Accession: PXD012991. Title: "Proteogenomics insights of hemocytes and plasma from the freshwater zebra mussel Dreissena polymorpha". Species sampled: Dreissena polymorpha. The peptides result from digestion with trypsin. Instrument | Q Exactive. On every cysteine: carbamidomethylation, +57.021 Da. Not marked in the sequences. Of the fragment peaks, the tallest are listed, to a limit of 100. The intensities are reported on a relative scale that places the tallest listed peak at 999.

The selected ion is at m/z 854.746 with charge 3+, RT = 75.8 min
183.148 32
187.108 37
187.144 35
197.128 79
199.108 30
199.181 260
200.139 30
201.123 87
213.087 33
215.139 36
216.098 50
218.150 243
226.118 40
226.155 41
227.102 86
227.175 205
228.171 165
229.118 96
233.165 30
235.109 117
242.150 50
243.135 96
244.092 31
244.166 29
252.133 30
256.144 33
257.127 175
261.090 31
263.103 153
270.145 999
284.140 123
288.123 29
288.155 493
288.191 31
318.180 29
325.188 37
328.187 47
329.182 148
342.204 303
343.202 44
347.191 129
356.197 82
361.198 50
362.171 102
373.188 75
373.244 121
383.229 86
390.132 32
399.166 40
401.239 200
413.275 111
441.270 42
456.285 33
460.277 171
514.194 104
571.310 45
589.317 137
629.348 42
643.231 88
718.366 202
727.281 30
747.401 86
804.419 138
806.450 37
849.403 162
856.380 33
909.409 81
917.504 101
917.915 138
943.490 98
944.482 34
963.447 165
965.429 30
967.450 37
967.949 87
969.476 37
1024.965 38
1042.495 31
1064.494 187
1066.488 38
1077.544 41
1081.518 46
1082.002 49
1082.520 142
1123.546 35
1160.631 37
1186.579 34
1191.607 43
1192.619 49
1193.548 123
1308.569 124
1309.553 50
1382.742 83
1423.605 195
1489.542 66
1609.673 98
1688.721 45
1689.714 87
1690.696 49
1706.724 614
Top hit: SSIILDVKPWDDETNMEELEAK
ID confidence: 0.99
Modified residues: none | Monoisotopic mass: 2561.2207 Da | Matched intensity: 69% | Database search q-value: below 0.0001 | Observed mass: 2561.216 Da | Residues whose order the peaks leave open: S1-I3, A21-K22
Peak identities: 270.15: b3-H2O, 1706.72: y14, 288.16: b3, 342.20: int(ILD), 199.18: int(II-CO), 218.15: y2, 227.18: int(II), 718.37: y6, 401.24: b4, 1423.61: y12, 1064.49: y9, 460.28: y4, 228.17: int(VK), 963.45: y8, 849.40: y7, 329.18: y3-H2O, 917.92: y15++, 589.32: y5, 347.19: y3, 1308.57: y11, 1193.55: y10, 284.14: int(PW), 373.24: a4, 514.19: int(PWDD), 1609.67: y13, 243.14: int(EL), 229.12: int(LD), 1689.71: y14-NH3, 201.12: y2-NH3, 383.23: b4-H2O, 909.41: y15-NH3++, 216.10: int(TN), 328.19: int(LDV), 1081.52: y18++, 571.31: y5-H2O, 1688.72: y14-H2O, 441.27: int(ILDV), 629.35: b6, 226.16: int(KP), 399.17: int(PWD), 1024.97: y17++, 967.45: y16++, 215.14: int(EL-CO), 256.14: int(PW-CO), 456.29: int(LDVK), 390.13: int(MEE), 261.09: int(ME), 200.14: y2-H2O